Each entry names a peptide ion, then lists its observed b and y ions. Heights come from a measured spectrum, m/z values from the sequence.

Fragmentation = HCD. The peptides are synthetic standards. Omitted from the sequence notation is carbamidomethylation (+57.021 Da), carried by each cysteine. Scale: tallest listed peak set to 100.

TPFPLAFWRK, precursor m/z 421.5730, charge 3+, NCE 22
mz:917.54; relInt:9; id:y7 / mz:820.48; relInt:4; id:y6 / mz:707.40; relInt:9; id:y5 / mz:636.36; relInt:11; id:y4 / mz:627.35; relInt:6; id:b6 / mz:581.33; relInt:68; id:y9++ /
mz:556.31; relInt:8; id:b5 / mz:532.81; relInt:100; id:y8++ / mz:489.29; relInt:13; id:y3 / mz:459.27; relInt:85; id:y7++ / mz:443.23; relInt:4; id:b4 / mz:410.75; relInt:2; id:y6++ /
mz:354.20; relInt:4; id:y5++ / mz:346.18; relInt:6; id:b3 / mz:318.68; relInt:9; id:y4++ / mz:199.11; relInt:17; id:b2

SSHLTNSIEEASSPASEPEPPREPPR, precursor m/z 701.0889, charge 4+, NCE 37
mz:1169.54; relInt:3; id:b11 / mz:1098.51; relInt:7; id:b10 / mz:1081.52; relInt:3; id:y20++ / mz:1074.57; relInt:3; id:y9 / mz:981.46; relInt:6; id:y18++ / mz:969.46; relInt:16; id:b9 /
mz:916.94; relInt:6; id:y17++ / mz:852.42; relInt:14; id:y16++ / mz:848.47; relInt:13; id:y7 / mz:840.42; relInt:13; id:b8 / mz:816.90; relInt:33; id:y15++ / mz:773.39; relInt:20; id:y14++ /
mz:729.87; relInt:100; id:y13++ / mz:727.34; relInt:30; id:b7 / mz:721.35; relInt:8; id:y20+++ / mz:681.34; relInt:27; id:y12++ / mz:672.31; relInt:2; id:b13++ / mz:645.83; relInt:30; id:y11++ /
mz:640.30; relInt:9; id:b6 / mz:602.31; relInt:7; id:y10++ / mz:549.76; relInt:3; id:b10++ / mz:537.79; relInt:42; id:y9++ / mz:526.26; relInt:9; id:b5 / mz:498.27; relInt:7; id:y4 /
mz:486.92; relInt:7; id:y13+++ / mz:485.24; relInt:6; id:b9++ / mz:424.74; relInt:38; id:y7++ / mz:369.22; relInt:50; id:y3 / mz:364.17; relInt:4; id:b7++ / mz:312.13; relInt:16; id:b3 /
mz:272.17; relInt:8; id:y2 / mz:175.12; relInt:19; id:y1

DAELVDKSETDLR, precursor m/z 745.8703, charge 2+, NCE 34
mz:1304.67; relInt:4; id:y11 / mz:1203.54; relInt:5; id:b11 / mz:1175.63; relInt:13; id:y10 / mz:1062.54; relInt:42; id:y9 / mz:963.47; relInt:64; id:y8 / mz:858.42; relInt:3; id:b8 /
mz:848.45; relInt:37; id:y7 / mz:720.35; relInt:34; id:y6 / mz:688.36; relInt:2; id:y12++ / mz:652.84; relInt:4; id:y11++ / mz:633.32; relInt:8; id:y5 / mz:588.32; relInt:6; id:y10++ /
mz:531.77; relInt:5; id:y9++ / mz:528.27; relInt:3; id:b5 / mz:504.28; relInt:7; id:y4 / mz:482.24; relInt:6; id:y8++ / mz:429.20; relInt:25; id:b4 / mz:424.73; relInt:3; id:y7++ /
mz:403.23; relInt:2; id:y3 / mz:316.11; relInt:85; id:b3 / mz:288.20; relInt:100; id:y2 / mz:187.07; relInt:44; id:b2 / mz:175.12; relInt:13; id:y1

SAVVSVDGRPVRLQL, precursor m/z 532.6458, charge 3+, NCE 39
mz:1223.69; relInt:3; id:b12 / mz:754.95; relInt:3; id:y14++ / mz:725.47; relInt:28; id:y6 / mz:719.43; relInt:33; id:y13++ / mz:669.90; relInt:79; id:y12++ / mz:620.36; relInt:82; id:y11++ /
mz:576.85; relInt:8; id:y10++ / mz:529.35; relInt:3; id:y4 / mz:527.31; relInt:8; id:y9++ / mz:469.80; relInt:100; id:y8++ / mz:441.29; relInt:2; id:y7++ / mz:363.24; relInt:3; id:y6++ /
mz:357.21; relInt:1; id:b4 / mz:260.16; relInt:3; id:y2 / mz:258.14; relInt:28; id:b3 / mz:159.08; relInt:58; id:b2 / mz:132.10; relInt:3; id:y1

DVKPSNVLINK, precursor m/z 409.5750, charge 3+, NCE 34
mz:740.39; relInt:4; id:b7 / mz:700.44; relInt:3; id:y6 / mz:641.33; relInt:34; id:b6 / mz:586.39; relInt:7; id:y5 / mz:527.28; relInt:10; id:b5 / mz:487.32; relInt:46; id:y4 /
mz:374.24; relInt:63; id:y3 / mz:343.20; relInt:3; id:b3 / mz:261.16; relInt:100; id:y2 / mz:244.17; relInt:2; id:y4++ / mz:215.10; relInt:14; id:b2 / mz:147.11; relInt:40; id:y1

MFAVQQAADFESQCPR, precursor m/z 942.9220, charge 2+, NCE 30
mz:1606.73; relInt:3; id:y14 / mz:1535.69; relInt:5; id:y13 / mz:1436.62; relInt:22; id:y12 / mz:1308.56; relInt:28; id:y11 / mz:1180.51; relInt:51; id:y10 / mz:1109.47; relInt:53; id:y9 /
mz:1038.43; relInt:35; id:y8 / mz:923.40; relInt:43; id:y7 / mz:776.34; relInt:19; id:y6 / mz:705.34; relInt:4; id:b6 / mz:647.29; relInt:33; id:y5 / mz:577.28; relInt:4; id:b5 /
mz:560.26; relInt:8; id:y4 / mz:449.22; relInt:12; id:b4 / mz:432.20; relInt:15; id:y3 / mz:350.15; relInt:100; id:b3 / mz:279.12; relInt:57; id:b2 / mz:272.17; relInt:19; id:y2 /
mz:175.12; relInt:3; id:y1

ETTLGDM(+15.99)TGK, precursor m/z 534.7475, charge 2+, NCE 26
mz:838.40; relInt:22; id:y8 / mz:737.35; relInt:20; id:y7 / mz:624.27; relInt:100; id:y6 / mz:567.24; relInt:9; id:y5 / mz:470.23; relInt:2; id:y9++ / mz:452.22; relInt:6; id:y4 /
mz:419.70; relInt:8; id:y8++ / mz:369.18; relInt:7; id:y7++ / mz:332.15; relInt:5; id:b3 / mz:305.18; relInt:3; id:y3 / mz:231.10; relInt:7; id:b2 / mz:204.13; relInt:3; id:y2

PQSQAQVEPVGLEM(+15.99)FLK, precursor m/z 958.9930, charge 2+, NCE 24
mz:1178.61; relInt:67; id:y10 / mz:1049.57; relInt:100; id:y9 / mz:868.42; relInt:100; id:b8 / mz:853.45; relInt:33; id:y7 / mz:739.37; relInt:67; id:b7 / mz:640.30; relInt:33; id:b6 /
mz:512.25; relInt:33; id:b5 / mz:226.12; relInt:67; id:b2

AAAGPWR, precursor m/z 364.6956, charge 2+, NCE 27
mz:657.35; relInt:11; id:y6 / mz:586.31; relInt:100; id:y5 / mz:515.27; relInt:53; id:y4 / mz:458.25; relInt:23; id:y3 / mz:361.20; relInt:5; id:y2 / mz:293.66; relInt:2; id:y5++ /
mz:271.14; relInt:1; id:b4 / mz:258.14; relInt:9; id:y4++ / mz:214.12; relInt:4; id:b3 / mz:175.12; relInt:11; id:y1 / mz:143.08; relInt:41; id:b2

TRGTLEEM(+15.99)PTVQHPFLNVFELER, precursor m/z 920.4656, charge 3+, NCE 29
mz:1528.79; relInt:4; id:y12 / mz:1496.72; relInt:7; id:b13 / mz:1400.73; relInt:10; id:y11 / mz:1359.66; relInt:15; id:b12 / mz:1263.67; relInt:100; id:y10 / mz:1251.62; relInt:4; id:y21++ /
mz:1231.60; relInt:10; id:b11 / mz:1228.62; relInt:2; id:b21++ / mz:1172.08; relInt:2; id:b20++ / mz:1166.62; relInt:13; id:y9 / mz:1132.53; relInt:4; id:b10 / mz:1116.04; relInt:1; id:y18++ /
mz:1107.55; relInt:2; id:b19++ / mz:1051.52; relInt:2; id:y17++ / mz:1019.55; relInt:12; id:y8 / mz:984.49; relInt:4; id:b17++ / mz:934.43; relInt:18; id:b8 / mz:927.46; relInt:5; id:b16++ /
mz:913.48; relInt:10; id:y15++ / mz:906.47; relInt:18; id:y7 / mz:814.43; relInt:4; id:y13++ / mz:792.43; relInt:5; id:y6 / mz:787.39; relInt:10; id:b7 / mz:748.86; relInt:15; id:b13++ /
mz:700.87; relInt:9; id:y11++ / mz:693.36; relInt:9; id:y5 / mz:680.33; relInt:2; id:b12++ / mz:658.35; relInt:4; id:b6 / mz:632.34; relInt:13; id:y10++ / mz:616.30; relInt:2; id:b11++ /
mz:566.77; relInt:2; id:b10++ / mz:546.29; relInt:2; id:y4 / mz:529.31; relInt:4; id:b5 / mz:467.72; relInt:5; id:b8++ / mz:417.25; relInt:5; id:y3 / mz:175.12; relInt:11; id:y1